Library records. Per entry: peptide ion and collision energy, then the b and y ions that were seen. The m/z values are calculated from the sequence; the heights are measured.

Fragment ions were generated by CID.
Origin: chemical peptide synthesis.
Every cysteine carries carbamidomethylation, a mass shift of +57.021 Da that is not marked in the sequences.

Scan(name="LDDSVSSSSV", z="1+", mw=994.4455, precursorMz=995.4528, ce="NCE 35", msms=[(791.342,1.000,"b8"),(878.374,0.817,"b9"),(530.246,0.548,"b5"),(466.214,0.516,"y5"),(704.310,0.505,"b7"),(617.278,0.409,"b6"),(431.177,0.183,"b4"),(767.342,0.183,"y8"),(565.283,0.161,"y6"),(344.145,0.108,"b3"),(652.315,0.086,"y7"),(379.182,0.021,"y4"),(882.369,0.021,"y9"),(292.150,0.011,"y3")])

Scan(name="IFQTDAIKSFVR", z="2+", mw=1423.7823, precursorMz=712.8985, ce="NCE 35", msms=[(656.356,1.000,"y11^2"),(1036.579,0.870,"y9"),(582.822,0.720,"y10^2"),(636.383,0.710,"y5"),(508.288,0.680,"y4"),(820.504,0.620,"y7"),(935.531,0.470,"y8"),(749.467,0.380,"y6"),(1164.637,0.370,"y10"),(676.330,0.160,"b6"),(789.414,0.140,"b7"),(518.793,0.130,"y9^2"),(389.218,0.110,"b3"),(605.293,0.110,"b5"),(421.256,0.100,"y3"),(261.160,0.090,"b2"),(490.266,0.060,"b4"),(1004.541,0.060,"b9"),(1250.678,0.060,"b11"),(274.187,0.030,"y2"),(410.756,0.030,"y7^2"),(468.269,0.030,"y8^2"),(917.509,0.030,"b8"),(459.258,0.020,"b8^2"),(576.308,0.020,"b10^2"),(1151.609,0.020,"b10"),(1311.706,0.020,"y11"),(502.774,0.010,"b9^2")])

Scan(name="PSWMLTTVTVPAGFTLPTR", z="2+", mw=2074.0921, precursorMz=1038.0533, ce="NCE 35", msms=[(959.531,1.000,"y9"),(1159.647,0.560,"y11"),(1058.599,0.170,"y10"),(1258.715,0.140,"y12"),(1460.811,0.100,"y14"),(916.460,0.090,"b8"),(1359.763,0.090,"y13"),(1017.507,0.080,"b9"),(615.296,0.050,"b5"),(716.344,0.050,"b6"),(817.391,0.040,"b7"),(373.219,0.030,"y3"),(587.351,0.030,"y5"),(680.385,0.030,"y13^2"),(791.441,0.030,"y7"),(862.478,0.030,"y8"),(946.011,0.030,"y17^2"),(989.527,0.030,"y18^2"),(1116.576,0.030,"b10"),(1573.895,0.030,"y15"),(502.212,0.020,"b4"),(734.420,0.020,"y6"),(852.971,0.020,"y16^2"),(1704.935,0.020,"y16"),(371.171,0.010,"b3"),(486.303,0.010,"y4"),(1284.666,0.010,"b12"),(1341.687,0.010,"b13")])

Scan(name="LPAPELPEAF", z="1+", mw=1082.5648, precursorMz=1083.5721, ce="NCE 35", msms=[(802.398,1.000,"y7"),(621.361,0.930,"b6"),(918.493,0.600,"b9"),(463.219,0.480,"y4"),(508.277,0.340,"b5"),(847.456,0.260,"b8"),(873.435,0.250,"y8"),(576.303,0.210,"y5"),(970.488,0.120,"y9"),(366.166,0.030,"y3"),(718.413,0.030,"b7")])

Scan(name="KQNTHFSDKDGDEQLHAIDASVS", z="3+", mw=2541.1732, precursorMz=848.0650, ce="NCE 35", msms=[(751.829,1.000,"b13^2"),(1169.580,0.645,"y11"),(1032.990,0.613,"b18^2"),(940.930,0.387,"b16^2"),(1090.504,0.387,"b19^2"),(1126.022,0.387,"b20^2"),(815.858,0.355,"b14^2"),(687.308,0.258,"b12^2"),(792.879,0.226,"y15^2"),(872.400,0.226,"b15^2"),(976.448,0.226,"b17^2"),(799.394,0.161,"y8"),(1219.073,0.161,"b22^2"),(958.438,0.129,"b8"),(1207.546,0.129,"y22^2"),(479.723,0.097,"b8^2"),(601.283,0.097,"b10^2"),(728.831,0.097,"y14^2"),(967.442,0.097,"y18^2"),(543.770,0.065,"b9^2"),(609.310,0.065,"b5"),(662.336,0.065,"y7"),(756.379,0.065,"b6"),(1143.517,0.065,"y21^2"),(1341.628,0.065,"y13"),(912.479,0.032,"y9"),(1035.972,0.032,"y19^2"),(1040.537,0.032,"y10"),(1086.533,0.032,"b9")])

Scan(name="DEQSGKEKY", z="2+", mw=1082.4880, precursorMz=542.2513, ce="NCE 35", msms=[(484.738,1.000,"y8^2"),(711.367,0.911,"y6"),(902.421,0.554,"b8"),(245.077,0.518,"b2"),(420.217,0.482,"y7^2"),(774.326,0.482,"b7"),(624.335,0.375,"y5"),(182.081,0.322,"y1"),(451.714,0.322,"b8^2"),(460.167,0.268,"b4"),(839.426,0.250,"y7"),(373.135,0.214,"b3"),(310.176,0.196,"y2"),(439.219,0.161,"y3"),(645.284,0.143,"b6"),(517.189,0.089,"b5"),(567.314,0.071,"y4"),(312.671,0.036,"y5^2"),(356.187,0.036,"y6^2"),(387.667,0.018,"b7^2")])

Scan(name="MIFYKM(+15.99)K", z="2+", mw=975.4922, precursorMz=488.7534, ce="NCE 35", msms=[(732.375,1.000,"y5"),(366.691,0.330,"y5^2"),(245.132,0.240,"b2"),(585.307,0.200,"y4"),(423.233,0.150,"y6^2"),(845.459,0.090,"y6"),(294.148,0.060,"y2"),(392.200,0.060,"b3"),(422.243,0.060,"y3"),(555.264,0.020,"b4"),(683.359,0.020,"b5"),(830.394,0.020,"b6")])

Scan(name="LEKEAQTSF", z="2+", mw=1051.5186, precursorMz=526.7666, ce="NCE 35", msms=[(810.399,1.000,"y7"),(699.367,0.850,"b6"),(887.447,0.500,"b8"),(800.415,0.480,"b7"),(444.227,0.450,"b8^2"),(243.134,0.420,"b2"),(571.309,0.400,"b5"),(253.118,0.370,"y2"),(354.166,0.370,"y3"),(482.225,0.330,"y4"),(500.271,0.290,"b4"),(166.086,0.240,"y1"),(682.304,0.220,"y6"),(371.229,0.120,"b3"),(553.262,0.100,"y5"),(939.442,0.090,"y8"),(400.711,0.040,"b7^2"),(350.187,0.020,"b6^2"),(470.225,0.010,"y8^2")])